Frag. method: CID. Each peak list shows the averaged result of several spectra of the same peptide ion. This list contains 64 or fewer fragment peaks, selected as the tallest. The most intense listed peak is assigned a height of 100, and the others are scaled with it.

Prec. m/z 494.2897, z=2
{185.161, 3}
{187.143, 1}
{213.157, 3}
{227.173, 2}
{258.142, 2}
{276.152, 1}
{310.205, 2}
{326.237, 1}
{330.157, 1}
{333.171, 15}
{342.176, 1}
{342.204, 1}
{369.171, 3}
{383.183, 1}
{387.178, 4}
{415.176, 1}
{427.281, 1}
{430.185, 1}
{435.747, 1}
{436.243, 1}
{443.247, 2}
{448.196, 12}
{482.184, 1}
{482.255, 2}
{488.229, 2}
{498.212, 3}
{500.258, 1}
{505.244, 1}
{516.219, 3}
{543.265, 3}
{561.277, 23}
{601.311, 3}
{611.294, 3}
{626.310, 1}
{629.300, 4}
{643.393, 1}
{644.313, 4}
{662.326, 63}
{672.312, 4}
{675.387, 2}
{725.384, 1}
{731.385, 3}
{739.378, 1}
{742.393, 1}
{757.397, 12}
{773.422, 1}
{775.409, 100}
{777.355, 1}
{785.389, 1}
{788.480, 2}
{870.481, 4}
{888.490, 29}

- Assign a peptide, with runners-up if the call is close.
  {"VLLTLDGEK": "99%"}

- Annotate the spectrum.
  * 185.161 = a2
* 213.157 = b2
* 227.173 = int. LL
* 258.142 = y2-H2O
* 276.152 = y2
* 326.237 = b3
* 330.157 = int. TLD
* 333.171 = y3
* 387.178 = int. TLDG
* 415.176 = int. LDGE
* 427.281 = b4
* 430.185 = y4-H2O
* 435.747 = y8-H2O++
* 436.243 = y8-NH3++
* 443.247 = int. LTLD
* 448.196 = y4
* 543.265 = y5-H2O
* 561.277 = y5
* 644.313 = y6-H2O
* 662.326 = y6
* 757.397 = y7-H2O
* 775.409 = y7
* 870.481 = y8-H2O
* 888.490 = y8

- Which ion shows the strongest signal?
  Ion: y7. m/z: 775.409. Corresponds to the last 7 residues (LTLDGEK), charge 1+.